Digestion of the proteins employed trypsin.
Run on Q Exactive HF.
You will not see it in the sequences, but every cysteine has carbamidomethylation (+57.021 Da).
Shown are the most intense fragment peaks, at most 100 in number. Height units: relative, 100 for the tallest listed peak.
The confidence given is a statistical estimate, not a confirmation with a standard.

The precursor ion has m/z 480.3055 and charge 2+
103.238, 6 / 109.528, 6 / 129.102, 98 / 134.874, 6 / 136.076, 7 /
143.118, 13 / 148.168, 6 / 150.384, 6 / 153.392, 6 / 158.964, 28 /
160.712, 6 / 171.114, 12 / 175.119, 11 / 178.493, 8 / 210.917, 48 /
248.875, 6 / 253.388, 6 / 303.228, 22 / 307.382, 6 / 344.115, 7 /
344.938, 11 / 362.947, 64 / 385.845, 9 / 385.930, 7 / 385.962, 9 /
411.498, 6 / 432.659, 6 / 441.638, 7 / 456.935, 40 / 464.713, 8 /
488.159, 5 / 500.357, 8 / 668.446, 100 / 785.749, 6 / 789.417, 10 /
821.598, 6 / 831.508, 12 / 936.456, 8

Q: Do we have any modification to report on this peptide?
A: The answer is no.

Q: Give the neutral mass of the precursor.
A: Neutral mass = 2 × (m/z − 1.00728) = 958.596 Da.

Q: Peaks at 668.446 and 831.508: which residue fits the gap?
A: Peak-to-peak difference 163.062; matches tyrosine (Y), residue mass 163.063.

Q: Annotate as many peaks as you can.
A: y1 +R 175.119, y4 +LLV 500.357, y6 +PA 668.446, y7 +Y 831.508, imm. Y 136.076

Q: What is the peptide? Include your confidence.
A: KYPALLVR
Probability: 0.95